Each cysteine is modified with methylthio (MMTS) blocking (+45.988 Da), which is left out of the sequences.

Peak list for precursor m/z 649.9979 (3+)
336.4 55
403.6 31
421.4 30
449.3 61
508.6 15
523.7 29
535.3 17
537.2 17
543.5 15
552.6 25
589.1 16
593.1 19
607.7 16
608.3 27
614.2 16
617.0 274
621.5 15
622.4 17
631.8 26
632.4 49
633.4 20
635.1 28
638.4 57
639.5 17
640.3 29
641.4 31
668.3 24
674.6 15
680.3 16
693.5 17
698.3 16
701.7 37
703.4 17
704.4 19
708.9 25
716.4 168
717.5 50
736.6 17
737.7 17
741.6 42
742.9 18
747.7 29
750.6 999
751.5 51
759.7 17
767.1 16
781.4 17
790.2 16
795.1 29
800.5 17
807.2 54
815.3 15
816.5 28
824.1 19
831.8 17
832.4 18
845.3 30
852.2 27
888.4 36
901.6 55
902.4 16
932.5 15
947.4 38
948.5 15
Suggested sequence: GDYIPGIWVDGMDVLAVK
Reliability: 90%
Formula: C90H138N20O26S
Monoisotopic mass: 1946.9812 Da
Error: -4.8 ppm
Matched intensity: 60%
Bonds covered: 8 of 17
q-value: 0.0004
From protein: Pyruvate dehydrogenase E1 component subunit alpha (BEMITA_LOCUS9060, A0A7S5LJX1)
Organism: Bemisia tabaci
Observed mass: 1946.972 Da
Residues the ladder does not order: G1-D2, P5-I7, W8-V9, D10-L15
Peak identities:
| m/z | ion |
|---|---|
| 449.3 | b4 |
| 617.0 | y11(2+) |
| 716.4 | b7 |
| 717.5 | b7+i |
| 750.6 | y14(2+) |
| 807.2 | y15(2+) |
| 816.5 | b15(2+) |
| 852.2 | b16(2+) |
| 888.4 | y16(2+) |
| 901.6 | b17(2+) |
| 947.4 | y9 |
| 948.5 | y9+i |

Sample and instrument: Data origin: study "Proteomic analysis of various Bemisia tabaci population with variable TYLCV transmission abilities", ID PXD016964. Sample from Bemisia tabaci. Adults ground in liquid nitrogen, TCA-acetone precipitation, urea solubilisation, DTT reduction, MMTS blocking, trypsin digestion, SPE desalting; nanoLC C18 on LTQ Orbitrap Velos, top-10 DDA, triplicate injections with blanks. Experimental condition: material: whole adult insects; medium: cotton seedlings. Proteolysis was carried out with trypsin. Data were collected on LTQ Orbitrap Velos. Fragment tolerance: 0.5 m/z.